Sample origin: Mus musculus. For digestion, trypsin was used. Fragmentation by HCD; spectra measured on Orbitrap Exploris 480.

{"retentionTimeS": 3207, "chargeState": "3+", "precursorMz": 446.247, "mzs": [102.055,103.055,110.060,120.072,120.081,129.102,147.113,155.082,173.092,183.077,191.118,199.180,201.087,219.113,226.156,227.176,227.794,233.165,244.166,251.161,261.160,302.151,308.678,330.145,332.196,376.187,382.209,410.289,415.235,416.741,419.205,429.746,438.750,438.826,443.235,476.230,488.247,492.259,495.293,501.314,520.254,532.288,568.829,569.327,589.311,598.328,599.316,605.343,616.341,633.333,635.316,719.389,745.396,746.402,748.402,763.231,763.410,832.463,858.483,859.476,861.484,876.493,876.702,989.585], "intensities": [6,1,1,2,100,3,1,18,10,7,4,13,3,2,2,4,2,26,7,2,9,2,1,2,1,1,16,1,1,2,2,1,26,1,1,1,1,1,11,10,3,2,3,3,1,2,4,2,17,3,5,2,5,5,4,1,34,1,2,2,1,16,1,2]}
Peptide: EAFLLFDRTPK
Estimated confidence: 0.99
Mods: none
Elemental formula: C63H97N15O17
Calculated monoisotopic mass: 1335.7187 Da
Backbone bonds with an ion: 8 of 10
Protein match: Myosin light chain 3 (Myl3, P09542)
Protein positions: 65-75
Observed mass: 1335.719 Da
Peak assignments:
immonium F: 120.08
y6: 763.41
y7^2: 438.75
internal-FL-CO: 233.17
y5: 616.34
y7: 876.49
y6^2: 382.21
internal-LL-CO: 199.18
y8^2: 495.29
a2: 173.09
y4: 501.31
internal-FL: 261.16
b2-H2O: 183.08
y2: 244.17
a1: 102.06
y6-H2O: 745.40
internal-AF-CO: 191.12
internal-LL: 227.18
y5-NH3: 599.32
internal-FDRT: 520.25
y9^2 iso1: 569.33
y1-H2O: 129.10
b2: 201.09
y9^2: 568.83
b3-H2O: 330.15
internal-FDR: 419.21
internal-AF: 219.11
y5-H2O: 598.33
internal-LFDR: 532.29
y4^2: 251.16
y8: 989.59
y7-NH3: 859.48
y2-H2O: 226.16
y7-H2O: 858.48
y1: 147.11
y7-H2O^2: 429.75
b8-NH3^2: 488.25
internal-AFL: 332.20
y5^2: 308.68
internal-LFD: 376.19